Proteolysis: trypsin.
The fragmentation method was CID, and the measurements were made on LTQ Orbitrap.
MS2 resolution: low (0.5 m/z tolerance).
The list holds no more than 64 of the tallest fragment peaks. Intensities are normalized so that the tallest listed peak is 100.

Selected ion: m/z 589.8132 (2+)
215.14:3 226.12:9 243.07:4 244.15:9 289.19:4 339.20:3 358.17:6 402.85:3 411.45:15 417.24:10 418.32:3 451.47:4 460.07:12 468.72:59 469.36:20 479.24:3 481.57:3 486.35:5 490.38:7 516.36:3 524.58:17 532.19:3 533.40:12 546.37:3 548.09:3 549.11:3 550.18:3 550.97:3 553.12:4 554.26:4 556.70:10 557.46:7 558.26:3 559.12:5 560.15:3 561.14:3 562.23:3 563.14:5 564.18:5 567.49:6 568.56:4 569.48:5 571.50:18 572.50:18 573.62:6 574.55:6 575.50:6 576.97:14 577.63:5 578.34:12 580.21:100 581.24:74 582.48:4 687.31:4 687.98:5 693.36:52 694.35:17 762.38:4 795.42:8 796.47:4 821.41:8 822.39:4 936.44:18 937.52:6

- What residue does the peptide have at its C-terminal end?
  R, that is, arginine.

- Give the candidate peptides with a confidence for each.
  - IEDKLYQNR - 99%

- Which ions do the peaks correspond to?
  y2 at 289.19, y3 at 417.24, y4 at 580.21, y5 at 693.36, y6 at 821.41, y6++ at 411.45, y7 at 936.44, y7++ at 468.72, y8++ at 533.40, b2 at 243.07, b3 at 358.17, b4 at 486.35, b6 at 762.38, a2 at 215.14, y3 M+1 at 418.32, y5 M+1 at 694.35, y6 M+1 at 822.39, y7 M+1 at 937.52

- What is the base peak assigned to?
  The peak at m/z 580.21 is the ion y4, which here means the last 4 residues (YQNR), charge 1+.

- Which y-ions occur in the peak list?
  y2, y3, y4, y5, y6, y7 and y8.

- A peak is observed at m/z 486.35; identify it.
  m/z 486.35 is identified as b4, representing the first 4 residues (IEDK), charge 1+.